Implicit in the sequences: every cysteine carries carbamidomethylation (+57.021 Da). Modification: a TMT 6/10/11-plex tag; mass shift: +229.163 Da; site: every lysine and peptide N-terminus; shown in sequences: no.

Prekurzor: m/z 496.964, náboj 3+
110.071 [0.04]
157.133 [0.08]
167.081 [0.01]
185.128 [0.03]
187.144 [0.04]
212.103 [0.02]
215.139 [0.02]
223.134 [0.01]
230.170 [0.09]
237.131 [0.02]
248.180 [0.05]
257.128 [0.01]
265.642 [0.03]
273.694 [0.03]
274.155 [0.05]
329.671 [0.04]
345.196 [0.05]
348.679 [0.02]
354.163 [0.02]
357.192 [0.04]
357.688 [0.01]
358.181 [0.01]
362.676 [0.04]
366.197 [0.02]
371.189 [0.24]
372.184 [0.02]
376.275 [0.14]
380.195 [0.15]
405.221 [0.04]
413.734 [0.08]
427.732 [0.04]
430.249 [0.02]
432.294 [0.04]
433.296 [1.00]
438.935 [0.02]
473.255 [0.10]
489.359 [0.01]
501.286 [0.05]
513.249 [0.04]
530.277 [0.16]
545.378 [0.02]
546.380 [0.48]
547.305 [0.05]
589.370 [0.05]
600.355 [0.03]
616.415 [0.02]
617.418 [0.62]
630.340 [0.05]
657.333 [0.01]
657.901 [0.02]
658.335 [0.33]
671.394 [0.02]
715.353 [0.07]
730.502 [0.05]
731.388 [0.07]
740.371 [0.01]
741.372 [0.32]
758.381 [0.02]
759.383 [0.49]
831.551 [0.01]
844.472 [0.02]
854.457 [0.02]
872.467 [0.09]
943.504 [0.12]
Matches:
1. DQGQTIAIGK [confident, 99%]
Matched intensity: 75%; Backbone bonds with an ion: 9 of 9; Organism: Chaetomium thermophilum; Measured neutral mass: 1487.870 Da; Residues the ladder does not order: none
Assigned peaks: internal IA-CO (157.133), internal IA (185.128), internal TI-CO (187.144), internal TI (215.139), intact tag (230.170), y3++ (273.694), b1 (345.196), y1 (376.275), y2 (433.296), b2 (473.255), b3-NH3 (513.249), b3 (530.277), y3 (546.380), y4 (617.418), a4 (630.340), b4 (658.335), y5 (730.502), a5 (731.388), b5-H2O (741.372), b5 (759.383), y6 (831.551), a6 (844.472), b6-H2O (854.457), b6 (872.467), b7 (943.504)

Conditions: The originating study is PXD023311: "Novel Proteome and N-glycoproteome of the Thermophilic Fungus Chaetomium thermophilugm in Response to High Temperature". The sample is from Thermochaetoides thermophila. Conditions of this sample: strain: CGMCC 3.17990; material: mycelium; medium: CCM medium; time: 3 days growth; temperature: 30, 50 and 55 °C mixed in one TMT set; fraction: 3. Digested with trypsin. Instrument: Q Exactive Plus (fragmentation by HCD).